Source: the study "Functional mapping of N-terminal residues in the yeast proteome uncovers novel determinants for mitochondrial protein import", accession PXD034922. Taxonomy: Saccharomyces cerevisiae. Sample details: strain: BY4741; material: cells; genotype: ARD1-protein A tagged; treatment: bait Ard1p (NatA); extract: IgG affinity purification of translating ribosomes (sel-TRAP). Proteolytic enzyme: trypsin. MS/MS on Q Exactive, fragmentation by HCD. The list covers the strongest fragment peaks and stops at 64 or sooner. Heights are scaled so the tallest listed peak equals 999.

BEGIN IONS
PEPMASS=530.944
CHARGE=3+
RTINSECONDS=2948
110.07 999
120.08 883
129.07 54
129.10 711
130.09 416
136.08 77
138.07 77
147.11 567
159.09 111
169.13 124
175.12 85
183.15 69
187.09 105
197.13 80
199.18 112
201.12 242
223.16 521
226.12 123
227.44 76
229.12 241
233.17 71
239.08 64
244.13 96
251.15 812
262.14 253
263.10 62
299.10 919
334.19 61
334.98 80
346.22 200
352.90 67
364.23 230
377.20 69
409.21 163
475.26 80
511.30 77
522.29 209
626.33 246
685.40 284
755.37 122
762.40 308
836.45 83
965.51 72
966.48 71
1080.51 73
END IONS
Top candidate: HLIFDEADKLFDK
Probability: 0.99
Calculated mass: 1589.8090 Da | Organism: Saccharomyces cerevisiae
Fragment ions: 110.07 is immonium H; 120.08 is immonium F; 251.15 is b2; 129.10 is y1-H2O; 147.11 is y1; 223.16 is a2; 130.09 is y1-NH3; 262.14 is y2; 626.33 is b5; 364.23 is b3; 522.29 is y4; 346.22 is b3-H2O; 409.21 is y3; 755.37 is b6; 244.13 is y2-H2O; 836.45 is y7; 511.30 is b4; 1080.51 is y9; 263.10 is FD internal